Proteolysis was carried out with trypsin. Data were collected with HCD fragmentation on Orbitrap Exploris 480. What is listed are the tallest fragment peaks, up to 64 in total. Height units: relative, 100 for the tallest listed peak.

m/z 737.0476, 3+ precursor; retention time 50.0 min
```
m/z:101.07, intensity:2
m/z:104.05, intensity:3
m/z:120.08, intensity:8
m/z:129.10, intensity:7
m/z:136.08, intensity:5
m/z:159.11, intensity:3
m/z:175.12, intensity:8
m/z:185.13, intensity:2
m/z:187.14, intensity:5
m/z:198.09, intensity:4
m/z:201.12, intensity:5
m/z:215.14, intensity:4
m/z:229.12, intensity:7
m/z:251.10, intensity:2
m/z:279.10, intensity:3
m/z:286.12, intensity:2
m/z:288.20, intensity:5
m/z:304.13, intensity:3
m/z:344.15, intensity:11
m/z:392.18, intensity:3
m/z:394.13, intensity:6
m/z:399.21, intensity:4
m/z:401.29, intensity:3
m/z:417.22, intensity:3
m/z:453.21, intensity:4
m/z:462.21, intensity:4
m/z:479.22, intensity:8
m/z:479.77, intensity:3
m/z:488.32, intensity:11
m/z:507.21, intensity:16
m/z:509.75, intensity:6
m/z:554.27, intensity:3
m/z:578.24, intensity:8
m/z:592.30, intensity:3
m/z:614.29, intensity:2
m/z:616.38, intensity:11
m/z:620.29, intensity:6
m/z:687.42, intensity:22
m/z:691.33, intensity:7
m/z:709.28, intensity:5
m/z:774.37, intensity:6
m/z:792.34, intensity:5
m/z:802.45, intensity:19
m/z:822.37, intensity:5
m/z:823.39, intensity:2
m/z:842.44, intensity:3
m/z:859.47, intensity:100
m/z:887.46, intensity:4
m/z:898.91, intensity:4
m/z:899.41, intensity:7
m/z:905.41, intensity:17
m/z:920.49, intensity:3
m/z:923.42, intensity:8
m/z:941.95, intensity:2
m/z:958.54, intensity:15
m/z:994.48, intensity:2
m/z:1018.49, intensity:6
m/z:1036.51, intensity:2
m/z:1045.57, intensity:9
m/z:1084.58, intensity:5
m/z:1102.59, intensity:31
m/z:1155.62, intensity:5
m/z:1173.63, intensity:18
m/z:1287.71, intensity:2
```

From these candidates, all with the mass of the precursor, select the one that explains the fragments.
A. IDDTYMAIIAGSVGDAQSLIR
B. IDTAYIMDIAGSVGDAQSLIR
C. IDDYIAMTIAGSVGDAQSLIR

IDDYIAMTIAGSVGDAQSLIR, choice C.

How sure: very high
Explained peaks:
101.07: Imm-Q
104.05: Imm-M
136.08: Imm-Y
175.12: y1
185.13: IA internal
187.14: TI-CO internal
201.12: a2
215.14: TI internal
229.12: b2
251.10: DY-CO internal
279.10: DY internal
286.12: AMT-H2O internal
288.20: y2
304.13: AMT internal
344.15: b3
392.18: DYI internal
394.13: DDY internal
401.29: y3
417.22: IAMT internal
479.22: a4
479.77: y9(2+)
488.32: y4
507.21: b4
592.30: a5
616.38: y5
620.29: b5
687.42: y6
691.33: b6
802.45: y7
822.37: b7
842.44: y8-NH3
859.47: y8
905.41: b8-H2O
923.42: b8
958.54: y9
1018.49: b9-H2O
1036.51: b9
1045.57: y10
1084.58: y11-H2O
1102.59: y11
1155.62: y12-H2O
1173.63: y12